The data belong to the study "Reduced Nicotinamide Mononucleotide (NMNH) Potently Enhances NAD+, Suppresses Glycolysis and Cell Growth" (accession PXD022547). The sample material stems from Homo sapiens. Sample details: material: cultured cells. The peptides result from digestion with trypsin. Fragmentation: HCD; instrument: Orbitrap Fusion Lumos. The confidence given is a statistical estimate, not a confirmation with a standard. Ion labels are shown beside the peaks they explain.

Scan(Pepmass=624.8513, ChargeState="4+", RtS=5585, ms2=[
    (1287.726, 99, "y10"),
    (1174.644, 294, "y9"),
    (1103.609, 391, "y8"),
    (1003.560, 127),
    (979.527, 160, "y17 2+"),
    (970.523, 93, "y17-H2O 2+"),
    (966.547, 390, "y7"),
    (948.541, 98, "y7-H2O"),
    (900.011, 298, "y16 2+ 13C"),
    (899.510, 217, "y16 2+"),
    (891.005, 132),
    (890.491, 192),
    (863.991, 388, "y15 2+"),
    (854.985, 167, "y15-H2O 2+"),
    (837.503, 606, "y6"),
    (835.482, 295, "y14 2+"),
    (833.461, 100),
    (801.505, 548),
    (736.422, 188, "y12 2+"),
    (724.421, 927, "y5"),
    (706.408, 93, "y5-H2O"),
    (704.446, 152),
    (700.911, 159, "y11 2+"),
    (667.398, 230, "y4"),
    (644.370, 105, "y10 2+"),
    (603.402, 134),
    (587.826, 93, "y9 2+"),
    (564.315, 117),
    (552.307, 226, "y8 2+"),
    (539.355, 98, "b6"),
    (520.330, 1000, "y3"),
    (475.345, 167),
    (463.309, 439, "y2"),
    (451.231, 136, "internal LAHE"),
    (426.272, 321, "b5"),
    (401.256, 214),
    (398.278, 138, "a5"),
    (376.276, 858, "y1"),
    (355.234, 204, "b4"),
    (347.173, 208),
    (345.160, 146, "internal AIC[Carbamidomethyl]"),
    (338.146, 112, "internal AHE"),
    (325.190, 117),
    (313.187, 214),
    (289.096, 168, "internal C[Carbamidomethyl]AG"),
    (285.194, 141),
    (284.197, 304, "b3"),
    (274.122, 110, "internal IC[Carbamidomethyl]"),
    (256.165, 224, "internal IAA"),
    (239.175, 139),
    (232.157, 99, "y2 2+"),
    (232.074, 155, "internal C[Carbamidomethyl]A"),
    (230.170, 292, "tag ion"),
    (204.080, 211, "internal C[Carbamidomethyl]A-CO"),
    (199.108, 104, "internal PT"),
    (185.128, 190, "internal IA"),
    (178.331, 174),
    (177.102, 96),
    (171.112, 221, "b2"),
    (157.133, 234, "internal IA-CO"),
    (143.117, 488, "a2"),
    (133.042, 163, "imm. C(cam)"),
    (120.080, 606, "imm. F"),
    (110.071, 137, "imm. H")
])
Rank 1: GLIAAIC[Carbamidomethyl]AGPTALLAHEIGFGSK[TMT6plex], probability 0.99
Mods: carbamidomethylation on C7 and a TMT 6/10/11-plex tag on K23
Elemental formula: C110[13C]4H187N28[15N]O31S
Calculated monoisotopic mass: 2495.3773 Da
Precursor mass error: -0.5 ppm
Intensity explained: 81%
Bonds covered: 20 of 22
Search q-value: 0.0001